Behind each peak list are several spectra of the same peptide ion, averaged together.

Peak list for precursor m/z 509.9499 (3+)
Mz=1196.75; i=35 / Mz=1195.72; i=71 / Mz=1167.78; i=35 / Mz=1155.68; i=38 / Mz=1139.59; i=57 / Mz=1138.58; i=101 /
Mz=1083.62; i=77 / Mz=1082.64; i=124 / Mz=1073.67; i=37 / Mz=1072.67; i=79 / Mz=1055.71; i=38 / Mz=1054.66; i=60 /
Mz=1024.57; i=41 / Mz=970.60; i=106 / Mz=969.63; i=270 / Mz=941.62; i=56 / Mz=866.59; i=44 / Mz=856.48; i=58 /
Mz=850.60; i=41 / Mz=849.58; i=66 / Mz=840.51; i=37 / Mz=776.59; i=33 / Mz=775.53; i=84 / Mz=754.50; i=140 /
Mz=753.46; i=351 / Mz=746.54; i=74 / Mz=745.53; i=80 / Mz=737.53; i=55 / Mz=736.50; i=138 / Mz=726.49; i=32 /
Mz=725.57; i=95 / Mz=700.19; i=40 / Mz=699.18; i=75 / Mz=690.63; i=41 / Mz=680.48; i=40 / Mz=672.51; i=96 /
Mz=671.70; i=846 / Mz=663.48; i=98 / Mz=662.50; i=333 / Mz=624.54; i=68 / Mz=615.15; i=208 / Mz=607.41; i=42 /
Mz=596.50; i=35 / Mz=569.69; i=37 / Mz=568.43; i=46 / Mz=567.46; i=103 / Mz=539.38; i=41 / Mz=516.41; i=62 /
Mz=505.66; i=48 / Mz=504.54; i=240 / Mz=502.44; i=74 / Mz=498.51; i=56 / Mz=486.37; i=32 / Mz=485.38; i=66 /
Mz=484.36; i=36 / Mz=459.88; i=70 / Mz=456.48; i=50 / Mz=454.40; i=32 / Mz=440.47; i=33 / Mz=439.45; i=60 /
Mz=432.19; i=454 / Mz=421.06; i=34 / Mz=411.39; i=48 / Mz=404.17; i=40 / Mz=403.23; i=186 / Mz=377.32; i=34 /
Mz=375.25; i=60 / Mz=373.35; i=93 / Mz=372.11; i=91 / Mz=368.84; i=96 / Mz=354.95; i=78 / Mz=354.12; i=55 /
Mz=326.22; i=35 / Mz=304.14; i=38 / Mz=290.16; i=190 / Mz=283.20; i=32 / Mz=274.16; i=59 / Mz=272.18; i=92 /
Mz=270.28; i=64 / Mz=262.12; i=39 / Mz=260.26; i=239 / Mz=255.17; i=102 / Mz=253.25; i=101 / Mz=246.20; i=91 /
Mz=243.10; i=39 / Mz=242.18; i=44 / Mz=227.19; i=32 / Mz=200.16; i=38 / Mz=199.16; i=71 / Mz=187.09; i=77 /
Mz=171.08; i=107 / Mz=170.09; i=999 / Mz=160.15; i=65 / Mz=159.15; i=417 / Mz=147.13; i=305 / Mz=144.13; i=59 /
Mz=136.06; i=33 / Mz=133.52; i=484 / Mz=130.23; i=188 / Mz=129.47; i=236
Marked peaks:
y1	147.13
immonium W	159.15
y2	260.26
a2	272.18
y3	373.35
b6 2+	377.32
y4-H2O	484.36
y4	502.44
b5-NH3	607.41
y10 2+	615.15
b5	624.54
y5	662.50
y5 M+1	663.48
y11 2+	671.70
b6	753.46
b6 M+1	754.50
y6	775.53
y6 M+1	776.59
b7	866.59
y9	1072.67
y9 M+1	1073.67
b9-NH3	1138.58
b9-NH3 M+1	1139.59
b9	1155.68
Interpretation: WLRPAEIC(cam)EILK
Reliability: 99%
Elemental formula: C70H114N18O18S
Share of listed intensity explained: 35%
Bonds covered: 10 of 11
Residues the ladder does not order: P4-A5

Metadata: Organism of origin: Zea mays. The experiment used HCD for fragmentation. Fragment tolerance: 0.5 m/z.